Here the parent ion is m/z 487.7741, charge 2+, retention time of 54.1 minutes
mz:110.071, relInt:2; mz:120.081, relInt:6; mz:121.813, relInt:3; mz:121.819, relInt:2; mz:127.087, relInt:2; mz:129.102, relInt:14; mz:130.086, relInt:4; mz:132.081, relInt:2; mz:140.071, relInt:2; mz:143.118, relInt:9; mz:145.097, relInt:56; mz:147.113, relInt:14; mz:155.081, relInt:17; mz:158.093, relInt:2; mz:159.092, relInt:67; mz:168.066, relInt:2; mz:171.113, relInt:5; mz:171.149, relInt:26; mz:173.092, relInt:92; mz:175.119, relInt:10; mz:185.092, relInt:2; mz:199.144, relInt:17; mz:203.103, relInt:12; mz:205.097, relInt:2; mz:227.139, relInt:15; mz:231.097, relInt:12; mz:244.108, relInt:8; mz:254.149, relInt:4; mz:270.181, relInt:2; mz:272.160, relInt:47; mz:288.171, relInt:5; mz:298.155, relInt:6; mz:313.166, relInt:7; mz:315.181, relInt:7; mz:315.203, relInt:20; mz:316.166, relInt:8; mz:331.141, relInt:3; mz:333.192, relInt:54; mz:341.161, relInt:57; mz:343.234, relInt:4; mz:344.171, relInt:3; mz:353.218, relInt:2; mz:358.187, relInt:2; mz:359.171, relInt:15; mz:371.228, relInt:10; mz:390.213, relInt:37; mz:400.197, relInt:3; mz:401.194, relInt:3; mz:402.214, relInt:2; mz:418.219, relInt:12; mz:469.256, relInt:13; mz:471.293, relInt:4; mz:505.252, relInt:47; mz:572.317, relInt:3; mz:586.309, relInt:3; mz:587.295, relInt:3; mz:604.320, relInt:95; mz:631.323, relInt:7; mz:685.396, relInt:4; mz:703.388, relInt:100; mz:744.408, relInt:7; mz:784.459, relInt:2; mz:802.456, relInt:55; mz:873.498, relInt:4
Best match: TAVVVSGWR
Probability correct: 99%
Precursor error: -0.9 ppm
Matched intensity: 66%
Backbone bonds with an ion: 7 of 8
Source protein: Multidrug resistance-associated protein/mitoxantrone resistance protein, ABC superfamily (A0A0F7SW77)
Residues: 309-317
Taxon: Phaffia rhodozyma
Neutral mass: 973.534 Da
Stretches of unproven order: G7-W8
Fragment annotation:
y6 703.388
y5 604.320
b2 173.092
W immonium 159.092
a2 145.097
y7 802.456
b3 272.160
y4 505.252
internal VV-CO 171.149
internal VV 199.144
b2-H2O 155.081
y3 418.219
y1 175.119
b4 371.228
internal AV-CO 143.118
internal GW 244.108
internal AV 171.113
b3-H2O 254.149
a4 343.234
y8 873.498
y2-NH3 344.171
y3-NH3 401.194
internal SGW 331.141
y5-NH3 587.295
y5-H2O 586.309
b4-H2O 353.218
internal AVV 270.181
y1-NH3 158.093

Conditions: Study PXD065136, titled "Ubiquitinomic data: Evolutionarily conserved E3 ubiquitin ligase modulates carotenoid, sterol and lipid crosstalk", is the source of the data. Organism of origin: Phaffia rhodozyma. Recorded for this sample: strain: CBS 6938; genotype: wild type; material: cells; time: 12 h culture; extract: K-ε-GG ubiquitin remnant peptide enrichment. enzyme=trypsin. The instrument in this experiment was Q Exactive HF-X; ions were fragmented by HCD.